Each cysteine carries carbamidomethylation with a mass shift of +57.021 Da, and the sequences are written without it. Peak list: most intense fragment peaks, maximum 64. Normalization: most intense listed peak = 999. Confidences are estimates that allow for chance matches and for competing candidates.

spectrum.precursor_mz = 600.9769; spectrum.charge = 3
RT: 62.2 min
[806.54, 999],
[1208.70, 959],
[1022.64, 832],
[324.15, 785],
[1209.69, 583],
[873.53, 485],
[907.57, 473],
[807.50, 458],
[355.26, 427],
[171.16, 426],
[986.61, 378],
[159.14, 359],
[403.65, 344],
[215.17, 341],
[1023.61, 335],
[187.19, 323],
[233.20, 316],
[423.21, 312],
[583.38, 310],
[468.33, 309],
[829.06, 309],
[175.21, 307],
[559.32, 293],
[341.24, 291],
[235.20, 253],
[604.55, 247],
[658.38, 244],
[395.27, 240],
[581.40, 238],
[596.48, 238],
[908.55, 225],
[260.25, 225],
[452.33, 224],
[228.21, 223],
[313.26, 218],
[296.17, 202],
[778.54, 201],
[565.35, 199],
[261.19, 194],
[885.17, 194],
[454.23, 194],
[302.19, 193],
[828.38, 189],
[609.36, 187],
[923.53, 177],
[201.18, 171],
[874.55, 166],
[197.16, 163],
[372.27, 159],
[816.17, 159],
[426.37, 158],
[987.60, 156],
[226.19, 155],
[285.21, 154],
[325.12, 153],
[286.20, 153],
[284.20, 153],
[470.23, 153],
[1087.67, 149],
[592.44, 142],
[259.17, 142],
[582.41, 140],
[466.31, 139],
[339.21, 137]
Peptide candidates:
1. IGCYVWDTPQILHAK (confident)
Molecular formula: C83H125N21O22S | Intensity explained: 45% | Protein match: Nebulin (NEB, P20929) | Position in protein: 6310-6324 | Species: Homo sapiens | Neutral mass: 1799.909 Da | Specificity: one end was not made by the enzyme | Stretches of unproven order: I1-G2, C3-V5, P9-Q10, H13-A14
Fragment ions:
mz,ion
159.14,imm(W)
171.16,b2
201.18,y2-NH3
313.26,b3-H2O
355.26,y3
403.65,y7++ or y10+++
454.23,y8++
468.33,y4
565.35,a5
581.40,y5
658.38,b11-H2O++
806.54,y7
807.50,y7 isotope
816.17,y13++
828.38,b14++
907.57,y8
908.55,y8 isotope
1022.64,y9
1023.61,y9 isotope
1208.70,y10
1209.69,y10 isotope

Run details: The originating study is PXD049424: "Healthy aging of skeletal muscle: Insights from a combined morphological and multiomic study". Sample: Homo sapiens. For digestion, trypsin was used. The peptide ions were fragmented by HCD; the mass spectrometer was Orbitrap Fusion Lumos. The fragment scans are low resolution (about ±0.5 m/z).